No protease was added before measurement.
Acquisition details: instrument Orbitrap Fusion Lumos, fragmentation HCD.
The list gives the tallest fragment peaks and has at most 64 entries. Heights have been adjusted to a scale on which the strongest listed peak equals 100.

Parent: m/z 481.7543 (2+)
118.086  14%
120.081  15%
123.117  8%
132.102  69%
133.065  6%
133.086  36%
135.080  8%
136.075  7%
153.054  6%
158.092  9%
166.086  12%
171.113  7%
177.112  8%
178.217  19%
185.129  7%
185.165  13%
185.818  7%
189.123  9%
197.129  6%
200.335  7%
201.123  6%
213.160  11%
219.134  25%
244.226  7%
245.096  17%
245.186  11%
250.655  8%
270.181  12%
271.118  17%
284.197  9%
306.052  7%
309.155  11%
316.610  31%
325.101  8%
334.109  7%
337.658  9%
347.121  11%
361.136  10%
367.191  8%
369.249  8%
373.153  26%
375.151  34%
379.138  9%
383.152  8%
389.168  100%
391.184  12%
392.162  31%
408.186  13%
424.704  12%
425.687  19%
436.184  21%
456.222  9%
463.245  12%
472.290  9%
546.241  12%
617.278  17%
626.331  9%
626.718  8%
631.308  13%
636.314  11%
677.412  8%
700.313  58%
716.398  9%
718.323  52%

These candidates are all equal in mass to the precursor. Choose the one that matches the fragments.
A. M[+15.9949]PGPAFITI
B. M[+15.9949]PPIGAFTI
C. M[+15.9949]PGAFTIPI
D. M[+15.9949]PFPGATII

D, M[+15.9949]PFPGATII.

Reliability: 0.99
Annotation:
Imm-F: 120.081
y1: 132.102
b2: 245.096
y2: 245.186
b3: 392.162
b5: 546.241
b6: 617.278
b7-H2O: 700.313
b7: 718.323